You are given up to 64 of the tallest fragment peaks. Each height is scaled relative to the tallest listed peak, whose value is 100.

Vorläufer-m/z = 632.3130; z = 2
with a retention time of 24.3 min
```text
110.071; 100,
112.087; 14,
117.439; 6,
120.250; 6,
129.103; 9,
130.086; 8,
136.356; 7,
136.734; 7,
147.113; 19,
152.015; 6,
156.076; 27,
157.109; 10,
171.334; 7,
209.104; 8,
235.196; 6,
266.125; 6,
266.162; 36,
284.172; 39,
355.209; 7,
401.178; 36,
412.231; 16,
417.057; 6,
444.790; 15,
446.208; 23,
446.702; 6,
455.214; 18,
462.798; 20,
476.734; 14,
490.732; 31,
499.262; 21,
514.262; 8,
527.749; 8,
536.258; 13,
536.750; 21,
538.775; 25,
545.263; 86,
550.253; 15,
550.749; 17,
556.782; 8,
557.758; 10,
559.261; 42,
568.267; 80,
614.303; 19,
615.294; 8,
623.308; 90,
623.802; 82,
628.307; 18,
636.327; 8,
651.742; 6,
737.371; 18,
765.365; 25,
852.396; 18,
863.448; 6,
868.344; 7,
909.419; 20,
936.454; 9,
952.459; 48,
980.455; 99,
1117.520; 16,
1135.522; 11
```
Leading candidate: REDLNHSGAHK, probability 99%
Mods: none
Elemental formula: C51H82N20O18
Theoretical neutral mass: 1262.6116 Da
Mass error: -0.1 ppm
Share of listed intensity explained: 74%
Precursor neutral mass: 1262.611 Da
Residues the ladder does not order: R1-D3
Ion assignments:
110.07: H immonium
112.09: R-NH3 immonium
129.10: y1-H2O
130.09: y1-NH3
147.11: y1
209.10: internal-AH
266.13: internal-GAH
266.16: y2-H2O
284.17: y2
355.21: y3
401.18: b3
412.23: y4
446.21: b8-H2O++
446.70: b8-NH3++
455.21: b8++
490.73: b9++
499.26: y5
514.26: b4
545.26: y10-H2O++
550.25: b10-H2O++
550.75: b10-NH3++
559.26: b10++
623.31: p-H2O++
623.80: p-NH3++
628.31: b5
636.33: y6
737.37: a6
765.37: b6
852.40: b7
863.45: y8
909.42: b8
952.46: a9
980.46: b9
1117.52: b10

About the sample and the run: Source species: Dehalobacter restrictus. Proteins were proteolysed with trypsin. These are HCD spectra acquired on Orbitrap Exploris 480.